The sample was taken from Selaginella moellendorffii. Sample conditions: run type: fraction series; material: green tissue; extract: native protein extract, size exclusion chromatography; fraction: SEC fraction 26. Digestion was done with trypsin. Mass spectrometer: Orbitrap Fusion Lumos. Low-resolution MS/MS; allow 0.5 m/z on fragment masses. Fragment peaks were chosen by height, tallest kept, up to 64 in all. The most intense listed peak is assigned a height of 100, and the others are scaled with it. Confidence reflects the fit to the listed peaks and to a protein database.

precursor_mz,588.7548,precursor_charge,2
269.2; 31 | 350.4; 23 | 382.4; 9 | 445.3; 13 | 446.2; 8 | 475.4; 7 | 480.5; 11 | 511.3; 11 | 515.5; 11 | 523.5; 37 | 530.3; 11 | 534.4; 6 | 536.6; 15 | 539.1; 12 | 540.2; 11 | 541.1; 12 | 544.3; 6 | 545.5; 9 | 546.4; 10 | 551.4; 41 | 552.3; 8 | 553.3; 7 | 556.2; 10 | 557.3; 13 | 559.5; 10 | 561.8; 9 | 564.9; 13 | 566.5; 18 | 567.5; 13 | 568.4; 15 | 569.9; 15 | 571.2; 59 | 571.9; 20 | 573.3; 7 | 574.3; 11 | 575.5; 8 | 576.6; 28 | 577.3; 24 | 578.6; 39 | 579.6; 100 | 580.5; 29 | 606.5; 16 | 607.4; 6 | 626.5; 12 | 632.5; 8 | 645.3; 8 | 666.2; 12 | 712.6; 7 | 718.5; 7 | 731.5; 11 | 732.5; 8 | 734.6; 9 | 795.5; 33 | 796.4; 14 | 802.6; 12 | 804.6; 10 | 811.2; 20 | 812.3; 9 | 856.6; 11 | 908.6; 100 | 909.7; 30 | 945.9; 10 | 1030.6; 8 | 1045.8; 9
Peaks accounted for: {"269.2": "b2", "382.4": "b3", "511.3": "b4", "523.5": "y9 2+", "534.4": "y5-NH3", "551.4": "y5", "552.3": "y5 M+1", "579.6": "precursor-H2O 2+", "626.5": "b5", "666.2": "y6", "795.5": "y7", "796.4": "y7 M+1", "908.6": "y8", "909.7": "y8 M+1", "1030.6": "b9", "1045.8": "y9"}
Sequence: MHLEDSGMEK
Confidence: 99%
Also possible: none
Modifications: none
Chemical formula: C47H77N13O18S2
Monoisotopic mass: 1175.4951 Da
Matched intensity: 41%
Bond coverage: 6 of 9
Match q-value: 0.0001
Order not fixed by the main ion series: S6-E9